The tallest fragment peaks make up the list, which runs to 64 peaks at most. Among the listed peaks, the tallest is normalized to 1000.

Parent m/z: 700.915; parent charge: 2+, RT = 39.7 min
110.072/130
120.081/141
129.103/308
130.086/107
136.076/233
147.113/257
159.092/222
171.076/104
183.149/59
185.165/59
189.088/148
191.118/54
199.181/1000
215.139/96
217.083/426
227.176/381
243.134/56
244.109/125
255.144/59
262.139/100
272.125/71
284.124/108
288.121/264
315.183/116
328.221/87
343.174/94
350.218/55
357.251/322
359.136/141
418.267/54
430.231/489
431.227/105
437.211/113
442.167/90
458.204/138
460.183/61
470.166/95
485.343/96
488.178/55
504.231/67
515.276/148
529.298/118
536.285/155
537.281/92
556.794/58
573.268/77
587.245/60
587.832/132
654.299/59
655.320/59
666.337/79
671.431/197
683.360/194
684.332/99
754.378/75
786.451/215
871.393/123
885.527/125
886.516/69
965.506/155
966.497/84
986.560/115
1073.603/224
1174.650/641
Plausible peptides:
1. IITSTVDWKPIK - 99%
PTMs: none
Monoisotopic mass: 1399.8075 Da
Bond coverage: 9 of 11
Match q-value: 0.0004
Protein match: Cytochrome oxidase assembly protein SHY1 (SHY1, P53266)
Position in protein: 42-53
Neutral mass: 1399.815 Da
Cleavage: one end was not made by the enzyme
Order taken from the database: P10-I11
Fragment matches: [(147.113, "y1"), (357.251, "y3"), (485.343, "y4"), (671.431, "y5"), (786.451, "y6"), (885.527, "y7"), (986.560, "y8"), (1073.603, "y9"), (1174.650, "y10"), (587.832, "y10++"), (227.176, "b2"), (328.221, "b3"), (129.103, "y1-H2O"), (130.086, "y1-NH3"), (199.181, "a2"), (171.076, "internal TS-H2O"), (189.088, "internal TS"), (215.139, "internal IT"), (315.183, "internal WK"), (159.092, "immonium W")]

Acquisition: The biological material was derived from Saccharomyces cerevisiae. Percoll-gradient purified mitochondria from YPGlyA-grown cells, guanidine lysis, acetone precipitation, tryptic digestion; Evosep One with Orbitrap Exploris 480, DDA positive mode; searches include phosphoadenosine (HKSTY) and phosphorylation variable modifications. Sample details: material: mitochondria; genotype: wild type; method: Orbitrap Exploris 480, DDA positive mode. Peptides were produced with trypsin as the protease. Spectra were acquired by HCD fragmentation.